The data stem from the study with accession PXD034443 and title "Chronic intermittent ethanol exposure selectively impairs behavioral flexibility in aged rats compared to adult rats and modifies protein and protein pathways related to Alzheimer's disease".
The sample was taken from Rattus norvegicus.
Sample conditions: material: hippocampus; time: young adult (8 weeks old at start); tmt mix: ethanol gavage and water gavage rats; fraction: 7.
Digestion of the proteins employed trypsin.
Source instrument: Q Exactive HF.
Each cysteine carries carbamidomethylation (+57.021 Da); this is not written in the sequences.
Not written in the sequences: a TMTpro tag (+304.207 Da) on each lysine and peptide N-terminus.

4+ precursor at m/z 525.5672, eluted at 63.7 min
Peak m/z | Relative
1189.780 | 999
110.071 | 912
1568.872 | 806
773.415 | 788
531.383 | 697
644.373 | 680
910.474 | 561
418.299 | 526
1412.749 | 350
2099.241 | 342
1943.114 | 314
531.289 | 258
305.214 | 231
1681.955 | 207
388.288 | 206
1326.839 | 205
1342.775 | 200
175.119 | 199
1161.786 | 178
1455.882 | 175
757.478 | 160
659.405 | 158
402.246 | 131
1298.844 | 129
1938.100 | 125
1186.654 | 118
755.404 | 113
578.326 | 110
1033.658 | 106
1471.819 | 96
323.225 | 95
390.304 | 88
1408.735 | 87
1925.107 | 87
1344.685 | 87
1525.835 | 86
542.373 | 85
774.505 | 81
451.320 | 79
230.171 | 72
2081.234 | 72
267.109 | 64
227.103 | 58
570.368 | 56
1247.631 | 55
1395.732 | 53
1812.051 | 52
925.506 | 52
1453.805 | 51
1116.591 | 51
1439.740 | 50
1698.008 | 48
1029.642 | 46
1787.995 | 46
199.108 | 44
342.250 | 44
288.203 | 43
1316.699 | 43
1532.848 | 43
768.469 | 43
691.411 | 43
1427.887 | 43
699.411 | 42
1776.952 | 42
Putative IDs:
  LLPEKHEIENLR (99%)
Chemical formula: C82[13C]14H161N21[15N]4O26
Calculated mass: 2098.2396 Da
Intensity explained: 78%
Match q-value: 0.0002
Order taken from the database: none
Identified fragments:
1189.780,b(5)
110.071,Imm-H
1568.872,y(10)
773.415,y(6)
531.383,b(2)
644.373,y(5)
910.474,y(7)
418.299,b(1)
2099.241,prec
531.289,y(4)
305.214,intact tag
1681.955,y(11)
1326.839,b(6)
1342.775,y(8)
175.119,y(1)
1161.786,a(5)
1455.882,b(7)
757.478,b(4)
659.405,internal PEK
402.246,y(3)
1298.844,a(6)
755.404,y(6)-H2O
1471.819,y(9)
390.304,a(1)
542.373,internal KH-CO
267.109,internal HE
227.103,internal PE
570.368,internal KH
1812.051,b(10)
925.506,internal PEKHE
1453.805,y(9)-H2O
1698.008,b(9)
199.108,internal PE-CO
288.203,y(2)
1427.887,a(7)
699.411,internal EKH